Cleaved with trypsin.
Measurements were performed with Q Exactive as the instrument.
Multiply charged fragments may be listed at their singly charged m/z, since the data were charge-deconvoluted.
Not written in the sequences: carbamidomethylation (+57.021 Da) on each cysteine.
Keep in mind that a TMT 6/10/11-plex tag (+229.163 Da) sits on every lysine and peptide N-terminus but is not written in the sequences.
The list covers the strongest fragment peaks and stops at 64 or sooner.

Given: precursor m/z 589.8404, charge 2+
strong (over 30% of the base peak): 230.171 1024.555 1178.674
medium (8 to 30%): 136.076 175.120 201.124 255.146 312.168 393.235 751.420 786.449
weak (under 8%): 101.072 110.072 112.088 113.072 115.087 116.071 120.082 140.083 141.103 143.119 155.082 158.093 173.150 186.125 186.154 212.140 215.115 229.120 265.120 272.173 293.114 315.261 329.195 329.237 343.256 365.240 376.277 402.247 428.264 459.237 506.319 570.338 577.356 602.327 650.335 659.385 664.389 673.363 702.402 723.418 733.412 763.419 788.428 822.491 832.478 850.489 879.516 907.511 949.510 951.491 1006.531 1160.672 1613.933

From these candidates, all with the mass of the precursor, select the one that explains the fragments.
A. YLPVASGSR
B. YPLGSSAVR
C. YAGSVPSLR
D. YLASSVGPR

Answer: D
The b and y ion matches total 5 for A, 3 for B, 3 for C and 14 for D.

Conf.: 0.99
Fragment annotation: imm. R-NH3 at 112.088, imm. Y at 136.076, y1-NH3 at 158.093, y1 at 175.120, whole tag at 230.171, y2-NH3 at 255.146, y2 at 272.173, y3-NH3 at 312.168, y3 at 329.195, a1 at 365.240, b1 at 393.235, y4 at 428.264, b2 at 506.319, b3 at 577.356, y6 at 602.327, b4 at 664.389, y7 at 673.363, b5-H2O at 733.412, b5 at 751.420, y8 at 786.449, a6 at 822.491, b6-H2O at 832.478, b6 at 850.489, a7 at 879.516, b7 at 907.511, prec at 1178.674